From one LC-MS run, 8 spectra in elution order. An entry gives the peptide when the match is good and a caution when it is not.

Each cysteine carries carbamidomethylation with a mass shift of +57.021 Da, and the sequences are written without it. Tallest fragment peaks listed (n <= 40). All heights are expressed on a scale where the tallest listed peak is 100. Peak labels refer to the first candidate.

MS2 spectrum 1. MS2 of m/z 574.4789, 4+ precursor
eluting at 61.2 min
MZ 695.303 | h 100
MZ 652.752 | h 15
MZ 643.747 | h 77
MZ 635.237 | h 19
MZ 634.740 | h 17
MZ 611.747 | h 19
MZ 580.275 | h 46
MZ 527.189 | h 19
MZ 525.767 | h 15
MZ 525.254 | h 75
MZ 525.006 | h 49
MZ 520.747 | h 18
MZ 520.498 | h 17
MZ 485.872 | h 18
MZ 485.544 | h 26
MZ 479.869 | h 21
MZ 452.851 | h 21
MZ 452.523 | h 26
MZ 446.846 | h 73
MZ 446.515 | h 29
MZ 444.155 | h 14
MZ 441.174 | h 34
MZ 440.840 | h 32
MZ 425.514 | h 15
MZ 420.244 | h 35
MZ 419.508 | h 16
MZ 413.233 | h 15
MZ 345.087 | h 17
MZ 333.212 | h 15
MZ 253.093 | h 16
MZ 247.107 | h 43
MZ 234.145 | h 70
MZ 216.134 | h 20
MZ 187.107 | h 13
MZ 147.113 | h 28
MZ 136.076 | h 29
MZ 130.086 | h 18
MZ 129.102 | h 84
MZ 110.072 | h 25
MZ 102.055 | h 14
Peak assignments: 147.113 -> y1 +K; 234.145 -> y2 +S; 333.212 -> y3 +V; 420.244 -> y4 +S; 580.275 -> y5 +C; 695.303 -> y6 +D; 129.102 -> y1-H2O; 130.086 -> y1-NH3; 216.134 -> y2-H2O; 527.189 -> b4-H2O; 652.752 -> b11-H3PO4(2+); 102.055 -> a1; 110.072 -> imm H; 136.076 -> imm Y
Best candidate: EYDHM[Oxidation]NGSRES[Phospho]PVDCSVSK selected as M+2
Estimated confidence: 0.70
Other possibilities: EYDHM[Oxidation]NGS[Phospho]RESPVDCSVSK selected as M+2 (prob. 0.20)
The peaks do not settle the modification site.

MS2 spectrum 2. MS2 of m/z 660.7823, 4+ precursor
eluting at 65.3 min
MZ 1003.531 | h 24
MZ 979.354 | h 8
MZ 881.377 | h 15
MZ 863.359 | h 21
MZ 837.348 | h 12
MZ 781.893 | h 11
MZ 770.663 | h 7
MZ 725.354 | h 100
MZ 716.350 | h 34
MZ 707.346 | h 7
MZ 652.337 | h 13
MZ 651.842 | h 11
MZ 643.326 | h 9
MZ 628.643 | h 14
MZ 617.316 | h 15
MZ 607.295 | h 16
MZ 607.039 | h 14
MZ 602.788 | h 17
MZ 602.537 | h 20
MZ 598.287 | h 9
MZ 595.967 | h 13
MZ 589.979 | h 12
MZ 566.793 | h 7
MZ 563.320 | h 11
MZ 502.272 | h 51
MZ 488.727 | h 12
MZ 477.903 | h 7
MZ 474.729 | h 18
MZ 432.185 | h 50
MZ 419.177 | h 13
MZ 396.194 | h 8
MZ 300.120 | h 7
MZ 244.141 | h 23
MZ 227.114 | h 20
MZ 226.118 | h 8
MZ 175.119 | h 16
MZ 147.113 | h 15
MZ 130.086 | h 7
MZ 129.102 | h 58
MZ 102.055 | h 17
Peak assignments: 147.113 -> y1 +K; 1003.531 -> y8; 502.272 -> y8(2+); 566.793 -> y9(2+) +E; 617.316 -> y10(2+) +T; 725.354 -> y12(2+) +ES; 781.893 -> y13(2+) +I; 244.141 -> b2 +SR; 129.102 -> y1-H2O; 130.086 -> y1-NH3; 716.350 -> y12-H2O(2+); 227.114 -> b2-NH3; 979.354 -> b9-H3PO4; 226.118 -> internal PQ; 102.055 -> imm E
Best candidate: SRPTS[Phospho]EGS[Phospho]DIESTEPQKQCSKK selected as M+1
Estimated confidence: 0.35
Other possibilities: SRPT[Phospho]S[Phospho]EGSDIESTEPQKQCSKK selected as M+1 (prob. 0.25); SRPT[Phospho]SEGS[Phospho]DIESTEPQKQCSKK selected as M+1 (prob. 0.25)
The peaks do not settle the modification site.

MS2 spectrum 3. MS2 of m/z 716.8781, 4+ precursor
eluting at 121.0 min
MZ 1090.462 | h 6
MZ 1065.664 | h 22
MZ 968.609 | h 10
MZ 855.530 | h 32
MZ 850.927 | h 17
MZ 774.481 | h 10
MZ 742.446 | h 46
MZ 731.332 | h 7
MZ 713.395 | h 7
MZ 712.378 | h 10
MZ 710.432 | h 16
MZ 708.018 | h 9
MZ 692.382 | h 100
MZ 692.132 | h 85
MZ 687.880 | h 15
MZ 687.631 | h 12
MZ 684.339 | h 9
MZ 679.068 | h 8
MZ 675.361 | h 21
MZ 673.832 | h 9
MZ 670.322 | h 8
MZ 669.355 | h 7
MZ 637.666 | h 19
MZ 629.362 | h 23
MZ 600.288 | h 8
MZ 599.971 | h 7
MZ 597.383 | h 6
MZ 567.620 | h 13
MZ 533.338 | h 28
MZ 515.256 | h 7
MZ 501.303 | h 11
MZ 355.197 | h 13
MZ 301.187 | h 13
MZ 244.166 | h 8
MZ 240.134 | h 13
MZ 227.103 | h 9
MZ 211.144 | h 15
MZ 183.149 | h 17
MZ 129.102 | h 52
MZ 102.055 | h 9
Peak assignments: 244.166 -> y2 +PK; 301.187 -> y3 +G; 501.303 -> y5 +SL; 629.362 -> y6 +Q; 742.446 -> y7 +L; 855.530 -> y8 +I; 968.609 -> y9 +L; 1065.664 -> y10 +P; 533.338 -> y10(2+); 597.383 -> y11(2+) +K; 710.432 -> y13(2+) +PE; 774.481 -> y14(2+) +K; 679.068 -> y18(3+); 670.322 -> b17(3+); 708.018 -> b18(3+) +I; 129.102 -> y1-H2O; 515.256 -> b5-H3PO4; 731.332 -> b7-H3PO4; 1090.462 -> b10-H3PO4; 673.832 -> b12-H3PO4(2+); 850.927 -> b15-H3PO4(2+); 692.132 -> parent-H3PO4(4+); 183.149 -> internal PL-CO; 211.144 -> internal PL; 227.103 -> internal PE; 355.197 -> internal KPE; 102.055 -> imm E; 692.382 -> parent-H3PO4(4+) isotope
Best candidate: TRTSS[Phospho]SETEEKKPEKPLILQSLGPK selected as M+1
Estimated confidence: 0.25
Other possibilities: T[Phospho]RTSSSETEEKKPEKPLILQSLGPK selected as M+1 (prob. 0.25); TRTS[Phospho]SSETEEKKPEKPLILQSLGPK selected as M+1 (prob. 0.20); TRTSSS[Phospho]ETEEKKPEKPLILQSLGPK selected as M+1 (prob. 0.15)
The peaks do not settle the modification site.

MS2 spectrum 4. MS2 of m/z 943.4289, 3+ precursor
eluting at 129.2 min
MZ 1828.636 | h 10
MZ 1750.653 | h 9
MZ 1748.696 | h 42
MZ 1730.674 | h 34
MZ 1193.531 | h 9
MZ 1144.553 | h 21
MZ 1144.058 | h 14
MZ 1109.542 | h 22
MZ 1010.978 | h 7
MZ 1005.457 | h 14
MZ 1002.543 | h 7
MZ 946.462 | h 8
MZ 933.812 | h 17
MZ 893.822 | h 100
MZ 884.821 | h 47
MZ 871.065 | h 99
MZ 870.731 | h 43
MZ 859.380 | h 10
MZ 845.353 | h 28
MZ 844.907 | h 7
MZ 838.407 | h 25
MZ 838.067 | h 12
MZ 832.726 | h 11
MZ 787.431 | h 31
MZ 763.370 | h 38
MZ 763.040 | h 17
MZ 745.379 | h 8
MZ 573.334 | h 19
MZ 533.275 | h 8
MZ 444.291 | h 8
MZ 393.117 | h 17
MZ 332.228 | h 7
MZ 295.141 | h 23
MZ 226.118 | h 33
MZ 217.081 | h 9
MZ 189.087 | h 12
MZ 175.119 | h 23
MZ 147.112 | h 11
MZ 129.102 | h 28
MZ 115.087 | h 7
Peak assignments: 147.112 -> y1 +K; 332.228 -> y3 +GK; 787.431 -> y7; 1002.543 -> y9 +SK; 1109.542 -> y20(2+); 870.731 -> y23(3+) +PQS[Phospho]; 217.081 -> b2 +SE; 129.102 -> y1-H2O; 1144.058 -> y21-H3PO4(2+); 189.087 -> a2; 871.065 -> y23(3+) isotope; 1144.553 -> y21-H3PO4(2+) isotope
Best candidate: SEPQS[Phospho]PTEELSEAETESKPQTEGKK selected as M+2
Estimated confidence: 0.80
Other possibilities: n/a

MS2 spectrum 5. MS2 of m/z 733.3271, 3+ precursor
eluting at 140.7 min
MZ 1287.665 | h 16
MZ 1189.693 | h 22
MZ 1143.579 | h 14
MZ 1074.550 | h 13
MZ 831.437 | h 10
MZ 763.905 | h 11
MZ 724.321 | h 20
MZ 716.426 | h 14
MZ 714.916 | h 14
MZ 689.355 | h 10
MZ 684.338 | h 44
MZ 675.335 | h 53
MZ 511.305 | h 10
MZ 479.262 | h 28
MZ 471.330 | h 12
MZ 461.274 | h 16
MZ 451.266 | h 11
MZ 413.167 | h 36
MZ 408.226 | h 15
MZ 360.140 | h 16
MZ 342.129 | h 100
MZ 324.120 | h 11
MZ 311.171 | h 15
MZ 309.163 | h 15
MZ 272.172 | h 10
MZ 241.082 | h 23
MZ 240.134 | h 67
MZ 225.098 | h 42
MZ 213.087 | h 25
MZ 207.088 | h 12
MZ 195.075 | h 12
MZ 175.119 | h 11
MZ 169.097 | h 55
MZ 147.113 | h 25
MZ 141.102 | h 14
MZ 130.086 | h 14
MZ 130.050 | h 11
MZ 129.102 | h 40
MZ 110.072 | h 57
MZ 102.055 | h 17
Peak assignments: 147.113 -> y1 +K; 689.355 -> y7; 831.437 -> y9 +AA; 129.102 -> y1-H2O; 130.086 -> y1-NH3; 169.097 -> b2-H2O
Best candidate: VSSPLPS[Phospho]PSAM[Oxidation]TDAANSQAAAK selected as M+1
Estimated confidence: 0.15
Other possibilities: SPDES[Phospho]HRMWRFSGQIER (prob. 0.10); VS[Phospho]SPLPSPSAM[Oxidation]TDAANSQAAAK selected as M+1 (prob. 0.10); VSSPLPSPSAM[Oxidation]T[Phospho]DAANSQAAAK selected as M+1 (prob. 0.10)

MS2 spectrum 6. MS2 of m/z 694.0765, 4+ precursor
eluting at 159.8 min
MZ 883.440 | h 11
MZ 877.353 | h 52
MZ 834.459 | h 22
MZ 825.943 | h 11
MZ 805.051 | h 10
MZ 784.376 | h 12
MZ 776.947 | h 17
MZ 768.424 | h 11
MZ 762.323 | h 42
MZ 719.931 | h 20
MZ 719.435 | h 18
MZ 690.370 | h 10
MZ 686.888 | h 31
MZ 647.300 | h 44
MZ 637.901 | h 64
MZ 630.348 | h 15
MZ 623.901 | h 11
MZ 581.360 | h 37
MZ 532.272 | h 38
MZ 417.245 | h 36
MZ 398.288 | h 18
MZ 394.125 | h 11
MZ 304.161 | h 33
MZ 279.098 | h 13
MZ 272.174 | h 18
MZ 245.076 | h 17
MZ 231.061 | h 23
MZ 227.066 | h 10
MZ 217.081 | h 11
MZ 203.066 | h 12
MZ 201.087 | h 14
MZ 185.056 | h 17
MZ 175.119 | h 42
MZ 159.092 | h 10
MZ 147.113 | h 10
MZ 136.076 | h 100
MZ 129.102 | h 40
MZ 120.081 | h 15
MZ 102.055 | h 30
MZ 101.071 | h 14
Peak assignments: 175.119 -> y1 +R; 304.161 -> y2 +E; 417.245 -> y3 +I; 532.272 -> y4 +D; 647.300 -> y5 +D; 762.323 -> y6 +D; 877.353 -> y7 +D; 398.288 -> b3 +LKR; 630.348 -> b11(2+); 686.888 -> b12(2+) +L; 768.424 -> b13(2+) +Y; 883.440 -> b15(2+) +DD; 581.360 -> b11-H3PO4(2+); 637.901 -> b12-H3PO4(2+); 719.435 -> b13-H3PO4(2+); 776.947 -> b14-H3PO4(2+); 834.459 -> b15-H3PO4(2+); 203.066 -> internal DD-CO; 217.081 -> internal DE-CO; 227.066 -> internal DE-H2O; 231.061 -> internal DD; 245.076 -> internal DE; 279.098 -> internal YD; 394.125 -> internal YDD; 102.055 -> imm E; 136.076 -> imm Y; 719.931 -> b13-H3PO4(2+) isotope
Best candidate: LKRPLKS[Phospho]LDGALYDDEDDDDIER selected as M+2
Estimated confidence: 0.98
Other possibilities: n/a

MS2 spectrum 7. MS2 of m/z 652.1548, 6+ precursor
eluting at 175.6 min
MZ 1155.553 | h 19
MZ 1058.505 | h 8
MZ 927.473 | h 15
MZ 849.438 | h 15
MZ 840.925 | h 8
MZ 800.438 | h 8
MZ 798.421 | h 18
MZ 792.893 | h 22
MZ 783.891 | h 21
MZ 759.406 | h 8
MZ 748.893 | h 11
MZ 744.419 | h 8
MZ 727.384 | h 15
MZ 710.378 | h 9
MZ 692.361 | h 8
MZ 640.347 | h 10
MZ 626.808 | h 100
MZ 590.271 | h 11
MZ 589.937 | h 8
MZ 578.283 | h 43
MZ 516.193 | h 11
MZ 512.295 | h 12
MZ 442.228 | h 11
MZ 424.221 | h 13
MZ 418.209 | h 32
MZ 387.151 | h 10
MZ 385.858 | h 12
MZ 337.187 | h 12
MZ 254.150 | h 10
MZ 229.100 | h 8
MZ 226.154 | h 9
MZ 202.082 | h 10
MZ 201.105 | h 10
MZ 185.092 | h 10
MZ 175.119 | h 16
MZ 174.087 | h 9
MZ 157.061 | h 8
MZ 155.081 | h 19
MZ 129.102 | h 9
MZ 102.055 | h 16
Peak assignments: 175.119 -> y1 +R; 512.295 -> y4 +SHL; 640.347 -> y5 +Q; 727.384 -> y6 +S; 798.421 -> y7 +A; 927.473 -> y8 +E; 1058.505 -> y9 +M; 1155.553 -> y10 +P; 578.283 -> y10(2+); 385.858 -> y10(3+); 626.808 -> y11(2+) +P; 418.209 -> y11(3+); 589.937 -> y16(3+); 202.082 -> b2 +NS; 792.893 -> b14(2+); 849.438 -> b15(2+) +I; 710.378 -> b7-H3PO4; 783.891 -> b14-H2O(2+); 840.925 -> b15-NH3(2+); 174.087 -> a2; 155.081 -> internal PG; 185.092 -> internal SP; 201.105 -> internal PM-CO; 229.100 -> internal PM; 254.150 -> internal PGV; 387.151 -> internal PSSD; 442.228 -> internal PGVTS; 516.193 -> internal PSSDE; 102.055 -> imm E; 590.271 -> y16(3+) isotope
Best candidate: NSPVTKT[Phospho]PPRDLPTIPGVTSPSSDEPPMEASQSHLR selected as M+2
Estimated confidence: 0.55
Other possibilities: NSPVT[Phospho]KTPPRDLPTIPGVTSPSSDEPPMEASQSHLR selected as M+2 (prob. 0.15); NS[Phospho]PVTKTPPRDLPTIPGVTSPSSDEPPMEASQSHLR selected as M+2 (prob. 0.10); NSPVTKTPPRDLPT[Phospho]IPGVTSPSSDEPPMEASQSHLR selected as M+2 (prob. 0.05)
The peaks do not settle the modification site.

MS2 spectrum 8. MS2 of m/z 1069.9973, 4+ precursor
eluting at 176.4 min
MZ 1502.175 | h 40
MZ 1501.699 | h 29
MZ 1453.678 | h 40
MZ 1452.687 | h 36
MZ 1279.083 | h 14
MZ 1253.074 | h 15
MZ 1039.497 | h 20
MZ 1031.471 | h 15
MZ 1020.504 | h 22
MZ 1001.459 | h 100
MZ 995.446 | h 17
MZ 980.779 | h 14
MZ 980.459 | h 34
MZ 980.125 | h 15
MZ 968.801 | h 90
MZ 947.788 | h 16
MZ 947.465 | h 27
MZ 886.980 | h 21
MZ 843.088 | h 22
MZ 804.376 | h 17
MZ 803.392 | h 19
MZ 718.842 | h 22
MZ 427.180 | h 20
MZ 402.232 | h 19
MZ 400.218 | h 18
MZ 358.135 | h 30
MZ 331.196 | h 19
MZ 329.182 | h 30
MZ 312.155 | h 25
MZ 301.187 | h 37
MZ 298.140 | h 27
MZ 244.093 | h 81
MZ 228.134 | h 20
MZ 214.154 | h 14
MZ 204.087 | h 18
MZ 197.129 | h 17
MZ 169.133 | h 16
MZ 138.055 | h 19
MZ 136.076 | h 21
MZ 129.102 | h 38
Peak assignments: 331.196 -> y3 +PSK; 1501.699 -> y26(2+); 1001.459 -> y26(3+); 244.093 -> b2 +NE; 358.135 -> b3 +N; 129.102 -> y1-H2O; 400.218 -> y4-H3PO4; 329.182 -> y6-H3PO4(2+); 1452.687 -> y26-H3PO4(2+); 312.155 -> internal PVD; 136.076 -> imm Y
Best candidate: NENPVDYTVQIPPSTTYAITPM[Oxidation]KRPMEEDGEEKS[Phospho]PSK selected as M+2
Estimated confidence: 0.50
Other possibilities: n/a

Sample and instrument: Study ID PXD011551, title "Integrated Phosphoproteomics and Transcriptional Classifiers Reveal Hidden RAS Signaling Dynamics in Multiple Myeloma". In terms of species, the sample is from Homo sapiens. enzyme=trypsin. MS/MS on Q Exactive Plus, fragmentation by HCD.